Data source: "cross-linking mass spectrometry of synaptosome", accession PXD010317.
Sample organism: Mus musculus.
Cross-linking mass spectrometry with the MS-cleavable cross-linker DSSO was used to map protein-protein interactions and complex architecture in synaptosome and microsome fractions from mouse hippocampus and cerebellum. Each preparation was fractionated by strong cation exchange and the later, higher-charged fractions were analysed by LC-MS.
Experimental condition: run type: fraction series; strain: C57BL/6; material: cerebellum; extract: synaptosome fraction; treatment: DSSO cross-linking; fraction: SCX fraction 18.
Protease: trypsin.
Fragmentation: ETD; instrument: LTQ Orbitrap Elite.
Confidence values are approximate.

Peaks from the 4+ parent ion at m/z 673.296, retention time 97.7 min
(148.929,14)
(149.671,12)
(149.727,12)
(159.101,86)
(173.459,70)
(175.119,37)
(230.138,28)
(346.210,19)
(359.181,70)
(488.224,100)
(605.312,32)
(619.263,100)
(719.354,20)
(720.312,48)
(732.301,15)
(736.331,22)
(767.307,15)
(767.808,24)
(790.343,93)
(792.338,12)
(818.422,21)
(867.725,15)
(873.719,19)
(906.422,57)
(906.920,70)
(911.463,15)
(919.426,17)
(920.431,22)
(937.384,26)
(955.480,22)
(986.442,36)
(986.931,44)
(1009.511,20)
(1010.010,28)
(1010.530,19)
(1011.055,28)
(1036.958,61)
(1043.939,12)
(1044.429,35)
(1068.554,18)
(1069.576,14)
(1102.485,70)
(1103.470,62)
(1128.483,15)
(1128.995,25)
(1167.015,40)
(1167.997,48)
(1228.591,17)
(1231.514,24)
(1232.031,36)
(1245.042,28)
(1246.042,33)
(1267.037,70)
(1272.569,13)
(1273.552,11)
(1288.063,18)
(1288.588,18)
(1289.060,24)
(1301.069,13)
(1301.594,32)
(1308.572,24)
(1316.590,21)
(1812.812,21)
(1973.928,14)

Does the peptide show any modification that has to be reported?
Yes. On the peptide: carbamidomethylation on C5, carbamidomethylation on C11 and carbamidomethylation on C17.

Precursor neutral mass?
The neutral mass is 2689.155 Da, from (m/z − 1.00728) × 4.

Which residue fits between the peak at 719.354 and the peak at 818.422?
With a residue mass of 99.068, valine (V) matches the gap of 99.068.

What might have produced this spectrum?
GAISC[Carbamidomethyl]VNVHIC[Carbamidomethyl]DSPFHC[Carbamidomethyl]TMEEAR - confident, 99%

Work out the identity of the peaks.
* 175.119 = y(1)
* 736.331 = y(6)
* 159.101 = z(1)
* 230.138 = z(2)
* 359.181 = z(3)
* 488.224 = z(4)
* 619.263 = z(5)
* 720.312 = z(6)
* 732.301 = z(12)^2
* 937.384 = z(15)^2
* 986.931 = z(16)^2
* 1043.939 = z(17)^2
* 1273.552 = z(21)^2
* 346.210 = c(4)
* 605.312 = c(6)
* 719.354 = c(7)
* 818.422 = c(8)
* 955.480 = c(9)
* 1068.554 = c(10)
* 1228.591 = c(11)
* 906.422 = c(16)^2
* 986.442 = c(17)^2
* 1036.958 = c(18)^2
* 1102.485 = c(19)^2
* 1167.015 = c(20)^2
* 1231.514 = c(21)^2
* 1267.037 = c(22)^2
* 906.920 = c(16)^2 iso1

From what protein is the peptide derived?
Inorganic pyrophosphatase 2, mitochondrial (Ppa2, Q91VM9), residues 281 to 303.